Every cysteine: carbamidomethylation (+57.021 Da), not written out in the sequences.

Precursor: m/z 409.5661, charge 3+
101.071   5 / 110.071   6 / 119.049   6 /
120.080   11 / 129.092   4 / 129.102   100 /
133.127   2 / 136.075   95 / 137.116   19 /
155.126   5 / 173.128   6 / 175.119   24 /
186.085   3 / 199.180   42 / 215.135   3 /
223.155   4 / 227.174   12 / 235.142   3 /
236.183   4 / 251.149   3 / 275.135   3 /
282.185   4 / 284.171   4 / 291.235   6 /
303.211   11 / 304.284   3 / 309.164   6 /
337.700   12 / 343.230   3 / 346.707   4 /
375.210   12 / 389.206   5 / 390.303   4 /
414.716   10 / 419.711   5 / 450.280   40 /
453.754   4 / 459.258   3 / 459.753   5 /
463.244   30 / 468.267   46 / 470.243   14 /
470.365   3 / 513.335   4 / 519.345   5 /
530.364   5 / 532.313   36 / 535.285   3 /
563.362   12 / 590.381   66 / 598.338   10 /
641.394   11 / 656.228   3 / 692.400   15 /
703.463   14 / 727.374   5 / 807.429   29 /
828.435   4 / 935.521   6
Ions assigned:
175.119: y(1) +R
303.211: y(2) +K
450.280: y(3) +F
563.362: y(4) +L
282.185: y(4)(2+)
692.400: y(5) +E
346.707: y(5)(2+)
807.429: y(6) +D
935.521: y(7) +K
468.267: y(7)(2+)
532.313: y(8)(2+) +K
535.285: b(4)
389.206: b(6)(2+) +EL
337.700: y(5)-H2O(2+)
459.258: y(7)-H2O(2+)
459.753: y(7)-NH3(2+)
275.135: b(2)-NH3
120.080: imm F
136.075: imm Y
Suggested sequence: YKKDELFKR [confident]
Mods: none | Elemental formula: C57H91N15O15 | Theoretical neutral mass: 1225.6819 Da | Error: -4.4 ppm | Explained intensity: 44% | Protein match: Centrosomal protein of 41 kDa (CEP41, Q9BYV8) | Residues: 52-60 | Species: Homo sapiens | Neutral mass: 1225.676 Da | Stretches of unproven order: none
Further peaks fit a co-eluting peptide: KITIGQAPTEKGHTR, charge 4, m/z 409.98; its peaks: b(3) 343.230, y(4) 470.243, b(5) 513.335, y(5) 598.338, b(6) 641.394, y(6) 727.374

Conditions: Sample organism: Homo sapiens. Sample details: extract: whole proteome; method: triplex SILAC (light/medium/heavy), basic reversed-phase fractionation, Q Exactive; silac mix: light lenalidomide 1 uM, medium lenalidomide 10 uM, heavy DMSO; fraction: 23. The protein sample was treated with trypsin for digestion. Spectra were acquired by HCD fragmentation.